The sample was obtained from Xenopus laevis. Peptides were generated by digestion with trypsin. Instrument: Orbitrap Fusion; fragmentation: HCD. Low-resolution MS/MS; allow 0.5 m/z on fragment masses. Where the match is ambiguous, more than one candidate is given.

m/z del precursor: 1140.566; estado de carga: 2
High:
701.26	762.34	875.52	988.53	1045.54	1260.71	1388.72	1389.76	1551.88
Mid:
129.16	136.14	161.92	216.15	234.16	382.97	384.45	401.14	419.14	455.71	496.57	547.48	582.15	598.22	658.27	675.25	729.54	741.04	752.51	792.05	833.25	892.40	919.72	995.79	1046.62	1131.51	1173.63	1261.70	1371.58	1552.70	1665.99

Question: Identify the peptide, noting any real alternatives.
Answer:
1) SQGQSQLYQSQGLLSQQGQSK (confident, 99%)

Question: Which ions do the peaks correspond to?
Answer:
- 1260.71: y12
- 1045.54: y10
- 762.34: y7
- 1388.72: y13
- 988.53: y9
- 1551.88: y14
- 1389.76: y13 iso1
- 875.52: y8
- 1173.63: y11
- 1046.62: y10 iso1
- 401.14: b4
- 216.15: b2
- 675.25: y6
- 1261.70: y12 iso1
- 234.16: y2
- 1552.70: y14 iso1
- 598.22: b6-H2O
- 892.40: b8
- 136.14: imm. Y
- 419.14: y4
- 547.48: y5
- 129.16: y1-H2O
- 729.54: b7
- 1131.51: prec-H2O^2
- 995.79: y18-H2O^2
- 658.27: y6-NH3
- 833.25: y15^2

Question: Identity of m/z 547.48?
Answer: m/z 547.48 is identified as y5, representing the last 5 residues (QGQSK), charge 1+.